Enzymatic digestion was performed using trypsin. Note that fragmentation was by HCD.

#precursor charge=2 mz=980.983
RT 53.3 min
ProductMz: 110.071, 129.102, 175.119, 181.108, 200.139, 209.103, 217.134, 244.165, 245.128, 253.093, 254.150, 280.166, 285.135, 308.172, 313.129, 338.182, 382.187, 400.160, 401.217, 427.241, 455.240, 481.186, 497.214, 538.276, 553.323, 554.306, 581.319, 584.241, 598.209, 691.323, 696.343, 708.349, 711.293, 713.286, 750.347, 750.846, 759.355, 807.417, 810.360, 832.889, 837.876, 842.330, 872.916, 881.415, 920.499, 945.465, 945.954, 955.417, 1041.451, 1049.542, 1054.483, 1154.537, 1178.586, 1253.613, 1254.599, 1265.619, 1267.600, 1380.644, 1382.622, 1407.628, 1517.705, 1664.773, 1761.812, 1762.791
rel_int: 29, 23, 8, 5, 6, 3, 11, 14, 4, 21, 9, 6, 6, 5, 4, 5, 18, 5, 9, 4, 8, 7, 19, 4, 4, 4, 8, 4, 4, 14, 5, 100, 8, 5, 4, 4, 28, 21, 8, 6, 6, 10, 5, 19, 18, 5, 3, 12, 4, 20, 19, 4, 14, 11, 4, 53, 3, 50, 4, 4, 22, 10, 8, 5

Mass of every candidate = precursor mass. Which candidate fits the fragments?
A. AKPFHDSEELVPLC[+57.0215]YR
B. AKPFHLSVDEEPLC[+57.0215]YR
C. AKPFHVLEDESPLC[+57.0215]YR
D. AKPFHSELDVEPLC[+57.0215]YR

Choose A, AKPFHDSEELVPLC[+57.0215]YR. The b and y ions that match come to 21 for A, 14 for B, 14 for C and 14 for D.

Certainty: 0.99
Explained peaks: 110.071 -> immonium H; 175.119 -> y1; 200.139 -> b2; 217.134 -> internal PF-CO; 245.128 -> internal PF; 253.093 -> internal HD; 280.166 -> b3-NH3; 285.135 -> internal FH; 338.182 -> y2; 382.187 -> internal PFH; 400.160 -> internal FHD; 481.186 -> y3-NH3; 497.214 -> internal PFHD; 553.323 -> a5; 581.319 -> b5; 584.241 -> internal PFHDS; 691.323 -> y5-NH3; 696.343 -> b6; 708.349 -> y5; 713.286 -> internal PFHDSE; 750.347 -> y12-H2O++; 750.846 -> y12-NH3++; 759.355 -> y12++; 807.417 -> y6; 832.889 -> y13++; 881.415 -> y14++; 920.499 -> y7; 945.465 -> y15++; 1049.542 -> y8; 1154.537 -> b10; 1178.586 -> y9; 1253.613 -> b11; 1265.619 -> y10; 1380.644 -> y11; 1517.705 -> y12; 1664.773 -> y13; 1761.812 -> y14